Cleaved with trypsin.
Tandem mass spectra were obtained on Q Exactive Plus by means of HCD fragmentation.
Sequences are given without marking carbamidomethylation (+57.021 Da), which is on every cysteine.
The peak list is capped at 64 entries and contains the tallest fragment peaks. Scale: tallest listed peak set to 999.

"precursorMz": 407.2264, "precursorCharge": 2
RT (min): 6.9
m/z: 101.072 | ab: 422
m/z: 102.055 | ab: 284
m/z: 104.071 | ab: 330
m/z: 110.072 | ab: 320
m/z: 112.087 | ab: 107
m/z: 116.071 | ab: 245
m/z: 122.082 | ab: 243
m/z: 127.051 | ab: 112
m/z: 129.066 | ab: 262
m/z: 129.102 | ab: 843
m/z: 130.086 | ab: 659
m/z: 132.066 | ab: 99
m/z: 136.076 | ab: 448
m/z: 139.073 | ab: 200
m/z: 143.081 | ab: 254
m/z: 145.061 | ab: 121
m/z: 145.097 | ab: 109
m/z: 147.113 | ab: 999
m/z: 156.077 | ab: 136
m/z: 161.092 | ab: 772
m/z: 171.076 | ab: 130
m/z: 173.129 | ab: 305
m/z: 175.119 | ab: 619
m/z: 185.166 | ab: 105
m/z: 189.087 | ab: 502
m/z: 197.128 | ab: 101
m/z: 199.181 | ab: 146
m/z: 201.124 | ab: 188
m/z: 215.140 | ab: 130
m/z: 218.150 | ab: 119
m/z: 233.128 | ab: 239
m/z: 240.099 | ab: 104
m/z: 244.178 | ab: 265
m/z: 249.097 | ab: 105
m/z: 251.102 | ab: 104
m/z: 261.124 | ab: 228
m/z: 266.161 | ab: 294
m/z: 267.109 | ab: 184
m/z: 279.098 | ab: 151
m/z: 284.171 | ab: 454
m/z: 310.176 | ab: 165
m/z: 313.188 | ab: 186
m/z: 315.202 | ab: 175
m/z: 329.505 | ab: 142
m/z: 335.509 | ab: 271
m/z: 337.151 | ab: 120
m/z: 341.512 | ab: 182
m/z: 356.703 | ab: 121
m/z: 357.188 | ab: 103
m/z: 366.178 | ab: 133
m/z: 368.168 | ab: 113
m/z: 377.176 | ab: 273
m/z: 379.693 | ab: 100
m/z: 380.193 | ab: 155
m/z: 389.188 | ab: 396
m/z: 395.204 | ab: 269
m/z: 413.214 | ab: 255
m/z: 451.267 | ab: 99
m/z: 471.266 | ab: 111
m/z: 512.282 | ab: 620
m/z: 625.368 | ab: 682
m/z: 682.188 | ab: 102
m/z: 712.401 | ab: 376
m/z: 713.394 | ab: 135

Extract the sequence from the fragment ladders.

The uncharged mass of the precursor at m/z 407.2264 (2+) is 812.438 Da.

From the C-terminus, the y series, with water plus one proton (19.018) as its origin:
y1 147.113: +128.095 = K
y2 284.171: +137.058 = H
y3 413.214: +129.043 = E
y4 512.282: +99.068 = V
y5 625.368: +113.086 = L/I
y6 712.401: +87.033 = S
From the last y ion to the intact peptide (MH+): 101.04 = T

It matches TSLVEHK, which is 812.439 Da by calculation. The ladders do not distinguish L from I.

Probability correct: 99%
Peak assignments: 147.113 (y1); 129.102 (y1-H2O); 161.092 (a2); 625.368 (y5); 130.086 (y1-NH3); 512.282 (y4); 189.087 (b2); 284.171 (y2); 712.401 (y6); 110.072 (H immonium); 266.161 (y2-H2O); 102.055 (E immonium); 395.204 (y3-H2O); 413.214 (y3); 313.188 (y5²⁺); 366.178 (internal VEH); 171.076 (b2-H2O); 356.703 (y6²⁺)